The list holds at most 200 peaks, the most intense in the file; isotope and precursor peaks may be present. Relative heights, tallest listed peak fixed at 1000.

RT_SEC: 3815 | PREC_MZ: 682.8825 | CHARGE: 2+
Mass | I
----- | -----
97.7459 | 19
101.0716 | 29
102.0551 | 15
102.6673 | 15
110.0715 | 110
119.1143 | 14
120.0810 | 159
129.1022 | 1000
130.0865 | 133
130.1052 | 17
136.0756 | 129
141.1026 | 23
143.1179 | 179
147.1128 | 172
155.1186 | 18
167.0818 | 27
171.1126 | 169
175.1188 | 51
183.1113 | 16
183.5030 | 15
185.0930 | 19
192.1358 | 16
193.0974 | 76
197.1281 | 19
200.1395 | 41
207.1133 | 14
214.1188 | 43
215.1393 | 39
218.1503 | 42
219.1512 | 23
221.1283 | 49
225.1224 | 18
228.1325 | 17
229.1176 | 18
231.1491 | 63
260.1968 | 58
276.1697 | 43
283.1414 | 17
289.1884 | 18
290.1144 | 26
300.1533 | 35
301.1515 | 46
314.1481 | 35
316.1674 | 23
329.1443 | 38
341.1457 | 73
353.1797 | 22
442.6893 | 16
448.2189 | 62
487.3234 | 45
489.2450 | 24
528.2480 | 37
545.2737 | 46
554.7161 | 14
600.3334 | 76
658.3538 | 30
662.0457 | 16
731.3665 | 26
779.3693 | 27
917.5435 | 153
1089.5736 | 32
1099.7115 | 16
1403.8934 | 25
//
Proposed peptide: FKGDPSFVNILK [99%]
Mods: none
Formula: C65H101N15O17
Calculated monoisotopic mass: 1363.7500 Da
Precursor mass error: +0.3 ppm
Intensity explained: 53%
Bond coverage: 7 of 11
Protein match: Bacterial capsule synthesis PGA_cap family protein (BG04_5342, A0A0B6AFY5)
Position in protein: 127-138
Organism: Priestia megaterium
Observed mass: 1363.750 Da
Order taken from the database: F1-K2, G3-D4, S6-F7, N9-I10
Fragment matches:
  147.11 y1 +K
  260.20 y2 +L
  487.32 y4 +NI
  917.54 y8
  276.17 b2 +FK
  448.22 b4 +GD
  545.27 b5 +P
  779.37 b7 +SF
  129.10 y1-H2O
  130.09 y1-NH3
  316.17 b3-NH3
  528.25 b5-NH3
  301.15 int(KGD)
  658.35 int(PSFVNI)
  120.08 imm F
  130.11 y1-H2O M+1

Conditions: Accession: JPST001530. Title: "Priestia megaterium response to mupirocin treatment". The analysed material came from Priestia megaterium NBRC 15308 = ATCC 14581. Experimental condition: strain: NBRC 15308 (ATCC 14581). Proteins were cut into peptides with trypsin. Acquisition instrument: Q Exactive.